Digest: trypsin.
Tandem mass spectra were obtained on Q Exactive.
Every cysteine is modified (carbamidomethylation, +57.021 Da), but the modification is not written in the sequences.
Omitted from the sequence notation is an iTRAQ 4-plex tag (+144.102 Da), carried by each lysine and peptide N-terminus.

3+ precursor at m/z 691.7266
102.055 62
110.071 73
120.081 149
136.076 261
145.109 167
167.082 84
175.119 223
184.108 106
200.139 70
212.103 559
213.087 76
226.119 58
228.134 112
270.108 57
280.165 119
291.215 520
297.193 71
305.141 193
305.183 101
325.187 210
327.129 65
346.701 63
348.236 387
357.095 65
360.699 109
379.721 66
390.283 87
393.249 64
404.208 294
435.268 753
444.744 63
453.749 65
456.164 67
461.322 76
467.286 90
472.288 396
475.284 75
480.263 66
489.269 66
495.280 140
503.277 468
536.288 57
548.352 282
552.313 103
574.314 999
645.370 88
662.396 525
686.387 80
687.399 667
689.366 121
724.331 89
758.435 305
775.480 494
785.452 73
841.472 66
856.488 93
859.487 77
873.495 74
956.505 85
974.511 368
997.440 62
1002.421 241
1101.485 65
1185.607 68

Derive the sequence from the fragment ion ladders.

With m/z 691.7266 and charge 3+, the precursor has a neutral mass of 2072.158 Da.

From the C-terminus, the y series, with water plus one proton (19.018) as its origin:
y1 291.215: +272.197 = K(+144.10)
y2 348.236: +57.021 = G
y3 435.268: +87.032 = S
y4 548.352: +113.084 = L/I
y5 662.396: +114.044 = N
y6 775.480: +113.084 = L/I
What is left from the last y ion to MH+: 1297.69 = residues left unassigned

From a start of one proton (1.007), the b ions read from the N-terminal end:
b1 305.141: +304.134 = C(+57.02) with the terminal +144.10
b2 404.208: +99.067 = V
b3 503.277: +99.069 = V
b4 574.314: +71.037 = A
b5 687.399: +113.085 = L/I
b6 758.435: +71.036 = A
b7 859.487: +101.052 = T
b8 974.511: +115.024 = D
b10 1185.607: +211.096 = a gap (could be N + P, in either order)

Joining the ladders at b 1185.607 and y 775.480: 113.09 = L/I

Together the steps give CVVALATD{211.096}LLNLSGK, with each open stretch written as its mass. Each L may be isoleucine.

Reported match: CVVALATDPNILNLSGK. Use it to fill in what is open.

Gap 211.096 -> PN (211.096)
Its calculated mass is 2072.154 Da, and the precursor gives 2072.158.

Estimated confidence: 0.99
Assignments:
291.215: y1
348.236: y2
435.268: y3
548.352: y4
662.396: y5
775.480: y6
305.141: b1
404.208: b2
503.277: b3
574.314: b4
687.399: b5
758.435: b6
859.487: b7
974.511: b8
1185.607: b10
645.370: y5-NH3
841.472: b7-H2O
956.505: b8-H2O
475.284: a3
184.108: int PN-CO
200.139: int NI-CO
212.103: int PN
213.087: int DP
228.134: int NI
325.187: int PNI
327.129: int DPN
552.313: int PNILN
145.109: intact tag